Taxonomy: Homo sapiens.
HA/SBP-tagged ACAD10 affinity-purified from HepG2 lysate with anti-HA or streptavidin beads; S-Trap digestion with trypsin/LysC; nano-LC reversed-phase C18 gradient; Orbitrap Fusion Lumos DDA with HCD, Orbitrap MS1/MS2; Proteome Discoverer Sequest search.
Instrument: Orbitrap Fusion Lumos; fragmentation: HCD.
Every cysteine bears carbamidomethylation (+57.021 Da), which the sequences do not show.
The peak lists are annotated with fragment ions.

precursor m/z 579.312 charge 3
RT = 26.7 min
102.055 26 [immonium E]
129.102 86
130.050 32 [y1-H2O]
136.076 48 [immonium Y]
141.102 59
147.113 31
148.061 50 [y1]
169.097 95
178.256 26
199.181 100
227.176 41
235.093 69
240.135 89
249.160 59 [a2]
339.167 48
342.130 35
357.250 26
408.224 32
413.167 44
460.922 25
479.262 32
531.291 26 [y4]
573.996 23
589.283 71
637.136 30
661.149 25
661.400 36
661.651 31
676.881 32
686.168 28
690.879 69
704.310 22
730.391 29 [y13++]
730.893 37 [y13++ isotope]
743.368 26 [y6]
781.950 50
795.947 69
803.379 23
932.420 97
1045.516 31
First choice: YISTVKTLSPDQRVE
Chance of being right: 0.90
Modifications: none | Explained intensity: 18% | Bonds covered: 4 of 14 | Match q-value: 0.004 | Protein match: Inhibitor of growth protein 5 (ING5, Q8WYH8) | Residues: 49-63 | Residues the ladder does not order: Y1-I2, S3-S9, P10-D11, Q12-V14